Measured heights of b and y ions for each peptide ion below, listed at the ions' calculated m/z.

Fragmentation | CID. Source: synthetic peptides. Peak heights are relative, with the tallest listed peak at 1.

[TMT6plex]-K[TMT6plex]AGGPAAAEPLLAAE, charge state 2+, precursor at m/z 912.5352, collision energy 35
[506.321, 0.110] (b7(2+))
[541.840, 0.110] (b8(2+))
[587.428, 0.030] (b1)
[606.361, 0.640] (b9(2+))
[613.356, 0.110] (y6)
[654.887, 0.280] (b10(2+))
[658.465, 0.020] (b2)
[711.429, 0.810] (b11(2+))
[715.487, 0.020] (b3)
[742.398, 0.010] (y7)
[767.971, 0.540] (b12(2+))
[772.508, 0.030] (b4)
[803.490, 1.000] (b13(2+))
[839.009, 0.460] (b14(2+))
[940.598, 0.050] (b6)
[1011.635, 0.080] (b7)
[1082.672, 0.120] (b8)
[1211.715, 0.480] (b9)
[1421.852, 0.020] (b11)

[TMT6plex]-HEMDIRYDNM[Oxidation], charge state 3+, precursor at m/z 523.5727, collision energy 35
[166.053, 0.030] (y1)
[248.639, 0.040] (b2(2+))
[280.096, 0.020] (y2)
[314.160, 0.080] (b3(2+))
[367.229, 0.070] (b1)
[371.673, 0.170] (b4(2+))
[414.189, 0.040] (y6(2+))
[428.215, 0.020] (b5(2+))
[496.272, 0.290] (b2)
[506.266, 0.120] (b6(2+))
[558.186, 0.020] (y4)
[587.797, 0.050] (b7(2+))
[601.744, 0.020] (y9(2+))
[627.312, 0.020] (b3)
[645.311, 0.220] (b8(2+))
[702.332, 1.000] (b9(2+))
[714.288, 0.030] (y5)
[742.339, 0.090] (b4)
[827.372, 0.030] (y6)
[942.399, 0.040] (y7)

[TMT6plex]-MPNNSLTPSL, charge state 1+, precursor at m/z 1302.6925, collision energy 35
[572.306, 0.020] (b3)
[686.349, 0.070] (b4)
[773.381, 0.140] (b5)
[886.465, 0.320] (b6)
[942.489, 0.210] (y9)
[987.513, 1.000] (b7)
[1084.566, 0.010] (b8)
[1171.598, 0.170] (b9)

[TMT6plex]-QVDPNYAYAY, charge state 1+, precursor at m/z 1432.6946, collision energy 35
[457.297, 0.060] (b2)
[572.324, 1.000] (b3)
[783.420, 0.100] (b5)
[861.378, 0.060] (y7)
[946.483, 0.280] (b6)
[976.405, 0.010] (y8)
[1017.520, 0.470] (b7)
[1180.584, 0.630] (b8)
[1251.621, 0.770] (b9)

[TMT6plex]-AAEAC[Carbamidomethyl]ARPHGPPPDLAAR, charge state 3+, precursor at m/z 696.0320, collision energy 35
[273.156, 0.010] (y5(2+))
[301.207, 0.030] (b1)
[370.208, 0.010] (y7(2+))
[372.244, 0.030] (b2)
[430.277, 0.500] (y4)
[480.250, 0.100] (b7(2+))
[501.287, 0.090] (b3)
[528.777, 0.020] (b8(2+))
[545.304, 0.020] (y5)
[564.301, 0.020] (y11(2+))
[572.324, 0.050] (b4)
[597.306, 0.090] (b9(2+))
[625.817, 0.080] (b10(2+))
[642.357, 0.120] (y6)
[674.343, 0.100] (b11(2+))
[677.871, 0.260] (y13(2+))
[722.870, 0.030] (b12(2+))
[732.355, 0.030] (b5)
[739.410, 0.020] (y7)
[757.886, 0.030] (y14(2+))
[793.404, 0.130] (y15(2+))
[803.392, 0.030] (b6)
[828.909, 1.000] (b14(2+))
[836.462, 0.100] (y8)
[857.926, 0.050] (y16(2+))
[885.451, 0.050] (b15(2+))
[893.484, 0.140] (y9)
[920.970, 0.080] (b16(2+))
[956.488, 0.130] (b17(2+))
[959.493, 0.030] (b7)
[1127.596, 0.060] (y11)
[1193.605, 0.010] (b9)

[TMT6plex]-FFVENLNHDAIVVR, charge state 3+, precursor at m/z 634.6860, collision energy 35
[274.187, 0.042] (y2)
[373.256, 0.146] (y3)
[377.239, 0.104] (b1)
[405.235, 0.396] (y7(2+))
[462.257, 0.125] (y8(2+))
[486.340, 0.167] (y4)
[518.799, 0.125] (y9(2+))
[524.307, 0.167] (b2)
[557.377, 0.542] (y5)
[575.820, 0.271] (y10(2+))
[615.827, 1.000] (b8(2+))
[623.375, 0.979] (b3)
[672.404, 0.750] (y6)
[673.341, 0.604] (b9(2+))
[689.875, 0.042] (y12(2+))
[708.859, 0.396] (b10(2+))
[752.418, 0.500] (b4)
[763.410, 0.083] (y13(2+))
[765.401, 0.312] (b11(2+))
[809.463, 0.458] (y7)
[814.935, 0.312] (b12(2+))
[864.470, 0.271] (b13(2+))
[866.461, 0.521] (b5)
[923.506, 0.312] (y8)
[979.545, 0.292] (b6)
[1036.590, 0.021] (y9)
[1093.588, 0.354] (b7)